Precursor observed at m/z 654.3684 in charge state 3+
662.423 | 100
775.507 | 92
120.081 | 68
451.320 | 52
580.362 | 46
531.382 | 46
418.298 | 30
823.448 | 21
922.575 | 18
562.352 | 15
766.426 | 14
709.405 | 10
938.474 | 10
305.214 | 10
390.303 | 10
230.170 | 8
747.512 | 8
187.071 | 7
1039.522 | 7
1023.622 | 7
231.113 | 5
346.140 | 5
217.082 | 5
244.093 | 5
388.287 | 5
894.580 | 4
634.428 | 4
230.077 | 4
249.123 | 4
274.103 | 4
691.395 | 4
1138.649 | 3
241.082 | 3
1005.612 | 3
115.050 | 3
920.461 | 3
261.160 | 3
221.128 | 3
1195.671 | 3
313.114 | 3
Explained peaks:
* 451.32 = y1 +K[TMTpro]
* 580.36 = y2 +E
* 709.41 = y3 +E
* 766.43 = y4 +G
* 823.45 = y5 +G
* 938.47 = y6 +D
* 1039.52 = y7 +T
* 418.30 = b1 +[TMTpro]-I
* 531.38 = b2 +I
* 662.42 = b3 +M
* 775.51 = b4 +L
* 922.58 = b5 +F
* 1023.62 = b6 +T
* 1138.65 = b7 +D
* 1195.67 = b8 +G
* 562.35 = y2-H2O
* 691.40 = y3-H2O
* 920.46 = y6-H2O
* 1005.61 = b6-H2O
* 390.30 = a1
* 634.43 = a3
* 747.51 = a4
* 894.58 = a5
* 115.05 = int. GG
* 187.07 = int. GE
* 217.08 = int. TD
* 221.13 = int. FT-CO
* 230.08 = int. DGG
* 231.11 = int. FT-H2O
* 244.09 = int. GGE
* 249.12 = int. FT
* 261.16 = int. LF
* 274.10 = int. TDG
* 120.08 = imm(F)
* 305.21 = whole tag
Peptide: [TMTpro]-IIMLFTDGGEEK[TMTpro]
Match confidence: very high
Runners-up: -
Mods: a TMTpro tag on the N-terminus and a TMTpro tag on K12 | Chemical formula: C76[13C]14H147N15[15N]4O26S | Calculated mass: 1960.0836 Da | Share of listed intensity explained: 96% | Bond coverage: 11 of 11 | Source protein: Voltage-dependent calcium channel subunit alpha-2/delta-1 (CACNA2D1, A0A9F2WE81) | Position in protein: 276-287 | Taxon: Python bivittatus | Order taken from the database: none

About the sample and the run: The biological material was derived from Python bivittatus. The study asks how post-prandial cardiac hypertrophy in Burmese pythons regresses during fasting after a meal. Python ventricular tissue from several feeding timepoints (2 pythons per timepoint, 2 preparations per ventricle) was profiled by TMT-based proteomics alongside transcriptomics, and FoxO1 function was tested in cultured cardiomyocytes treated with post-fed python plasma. Experimental condition: material: heart ventricle tissue; mixed: pooled feeding timepoints (TMT multiplex). The digest was prepared with trypsin. The measurements were made on Q Exactive HF-X. Note that fragments of known charge are reported as if singly charged.